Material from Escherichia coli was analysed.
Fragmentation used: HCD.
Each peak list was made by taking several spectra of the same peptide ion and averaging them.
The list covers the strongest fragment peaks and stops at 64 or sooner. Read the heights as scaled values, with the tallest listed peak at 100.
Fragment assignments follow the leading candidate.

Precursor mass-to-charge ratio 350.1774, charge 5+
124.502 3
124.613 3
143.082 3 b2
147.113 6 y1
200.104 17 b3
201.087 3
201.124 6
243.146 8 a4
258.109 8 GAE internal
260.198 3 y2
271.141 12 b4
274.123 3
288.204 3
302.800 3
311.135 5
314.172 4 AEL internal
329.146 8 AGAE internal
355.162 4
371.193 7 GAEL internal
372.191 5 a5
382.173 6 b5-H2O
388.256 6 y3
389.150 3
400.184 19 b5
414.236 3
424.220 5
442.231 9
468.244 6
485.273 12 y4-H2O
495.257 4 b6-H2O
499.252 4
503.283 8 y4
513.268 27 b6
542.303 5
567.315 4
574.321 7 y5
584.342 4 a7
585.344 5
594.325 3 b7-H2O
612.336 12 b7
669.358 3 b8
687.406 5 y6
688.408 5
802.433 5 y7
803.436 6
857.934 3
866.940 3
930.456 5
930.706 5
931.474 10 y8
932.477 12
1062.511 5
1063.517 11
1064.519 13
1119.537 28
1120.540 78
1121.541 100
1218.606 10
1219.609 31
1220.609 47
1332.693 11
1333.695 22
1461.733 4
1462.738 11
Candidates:
* AAGAELVGM[Oxidation]EDLADQIK	0.99
Theoretical neutral mass: 1745.8506 Da
Explained intensity: 30%
Bonds covered: 15 of 16
Order not shown by the fragments: none